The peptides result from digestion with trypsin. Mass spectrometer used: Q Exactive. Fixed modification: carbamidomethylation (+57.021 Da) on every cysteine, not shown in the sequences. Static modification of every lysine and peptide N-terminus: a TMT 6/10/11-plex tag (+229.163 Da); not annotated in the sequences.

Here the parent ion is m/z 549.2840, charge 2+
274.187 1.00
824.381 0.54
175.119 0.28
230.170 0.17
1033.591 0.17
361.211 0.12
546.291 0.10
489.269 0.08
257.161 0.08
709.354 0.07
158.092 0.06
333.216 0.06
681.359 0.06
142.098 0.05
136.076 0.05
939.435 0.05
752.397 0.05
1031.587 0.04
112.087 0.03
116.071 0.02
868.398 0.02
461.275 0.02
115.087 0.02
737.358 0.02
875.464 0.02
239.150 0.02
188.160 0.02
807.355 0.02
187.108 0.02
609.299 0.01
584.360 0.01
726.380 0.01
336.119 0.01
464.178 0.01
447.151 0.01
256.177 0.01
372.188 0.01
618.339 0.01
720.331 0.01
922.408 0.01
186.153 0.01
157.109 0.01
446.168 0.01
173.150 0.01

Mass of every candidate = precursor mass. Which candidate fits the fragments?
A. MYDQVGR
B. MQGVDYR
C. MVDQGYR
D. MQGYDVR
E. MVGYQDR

Candidate D. The counts of b and y ions that match are 3 for A, 6 for B, 3 for C, 9 for D and 3 for E.

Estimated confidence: very strong, 99%
Explained peaks: y1 175.119, y2 274.187, y5 609.299, y6 737.358, b1 361.211, b2 489.269, b3 546.291, b4 709.354, b5 824.381, y1-H2O 157.109, y1-NH3 158.092, y2-H2O 256.177, y2-NH3 257.161, y3-NH3 372.188, y6-NH3 720.331, b5-NH3 807.355, a1 333.216, a2 461.275, a4 681.359, int GYD 336.119, int QGYD 464.178, immonium R-NH3 112.087, immonium Y 136.076, intact tag 230.170